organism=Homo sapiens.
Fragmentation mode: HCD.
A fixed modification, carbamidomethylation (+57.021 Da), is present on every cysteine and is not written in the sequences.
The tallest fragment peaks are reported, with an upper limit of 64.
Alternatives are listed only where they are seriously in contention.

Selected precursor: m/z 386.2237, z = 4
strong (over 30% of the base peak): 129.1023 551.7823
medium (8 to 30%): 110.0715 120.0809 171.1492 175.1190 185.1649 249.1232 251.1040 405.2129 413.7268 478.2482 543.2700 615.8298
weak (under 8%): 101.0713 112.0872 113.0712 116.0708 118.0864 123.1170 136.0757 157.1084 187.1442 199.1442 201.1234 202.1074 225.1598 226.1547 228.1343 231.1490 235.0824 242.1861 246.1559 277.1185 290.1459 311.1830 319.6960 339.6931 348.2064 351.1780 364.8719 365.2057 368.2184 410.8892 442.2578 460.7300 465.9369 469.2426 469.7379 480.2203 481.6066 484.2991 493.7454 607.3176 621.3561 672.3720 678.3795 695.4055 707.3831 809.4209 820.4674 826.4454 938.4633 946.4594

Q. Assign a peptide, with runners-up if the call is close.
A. VVLKFEMGHVRAR
Reliability: near certain
Alternative assignments: -

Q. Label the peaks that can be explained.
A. 110.0715 [immonium H], 112.0872 [immonium R-NH3], 120.0809 [immonium F], 157.1084 [y1-H2O+], 171.1492 [a2+], 175.1190 [y1+], 199.1442 [b2+], 242.1861 [int LK], 246.1559 [y2+], 249.1232 [int FE-CO], 277.1185 [int FE], 311.1830 [y5-NH3++], 319.6960 [y5++], 339.6931 [y6-NH3++], 348.2064 [y6++], 405.2129 [y7-NH3++], 410.8892 [y10+++], 413.7268 [y7++], 469.2426 [y8-H2O++], 469.7379 [y8-NH3++], 478.2482 [y8++], 481.6066 [y12+++], 484.2991 [y4-NH3+], 543.2700 [y9-NH3++], 551.7823 [y9++], 607.3176 [y10-NH3++], 615.8298 [y10++], 621.3561 [y5-NH3+], 672.3720 [y11++], 678.3795 [y6-NH3+], 695.4055 [y6+], 809.4209 [y7-NH3+], 826.4454 [y7+], 938.4633 [y8-NH3+]

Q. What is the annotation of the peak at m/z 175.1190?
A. The ion y1+ accounts for m/z 175.1190: the last residue (R), charge 1+.

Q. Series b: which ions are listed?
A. b2.